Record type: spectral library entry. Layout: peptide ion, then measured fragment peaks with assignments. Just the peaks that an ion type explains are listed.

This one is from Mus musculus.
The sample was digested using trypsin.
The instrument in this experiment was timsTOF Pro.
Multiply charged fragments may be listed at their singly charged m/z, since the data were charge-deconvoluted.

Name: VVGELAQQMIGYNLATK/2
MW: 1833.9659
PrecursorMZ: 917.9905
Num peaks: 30
319.194 8 y3+
385.203 9 b4+
399.222 8 int(VGEL)
432.277 6 y4+
470.294 4 a5+
498.287 13 b5+
501.247 2 int(QQMI)
541.331 4 a6+
546.322 15 y5+
569.325 17 b6+
680.365 5 b7-NH3+
697.384 13 b7+
709.382 15 y6+
766.406 59 y7+
818.914 3 y15++
825.444 18 b8+
879.491 33 y8+
956.486 15 b9+
1010.530 26 y9+
1052.544 3 b10-NH3+
1069.570 15 b10+
1120.569 3 y10-H2O+
1138.587 22 y10+
1249.626 4 y11-NH3+
1266.651 24 y11+
1289.649 3 b12+
1337.689 14 y12+
1619.806 4 y15-NH3+
1735.909 3 y16+
1834.966 100 p+
How sure: 0.99

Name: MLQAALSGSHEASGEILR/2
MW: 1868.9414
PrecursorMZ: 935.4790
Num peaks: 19
271.137 17 int(QAA)
288.197 17 y2+
373.188 33 b3+
444.228 62 b4+
498.238 17 b5-NH3+
515.262 63 b5+
587.350 19 y5+
611.314 16 b6-NH3+
628.342 64 b6+
674.375 60 y6+
745.413 41 y7+
996.479 18 b10+
1011.523 33 y9+
1155.569 58 y11+
1242.609 100 y12+
1355.683 23 y13+
1497.764 42 y15+
1625.820 86 y16+
1738.902 31 y17+
How sure: 0.99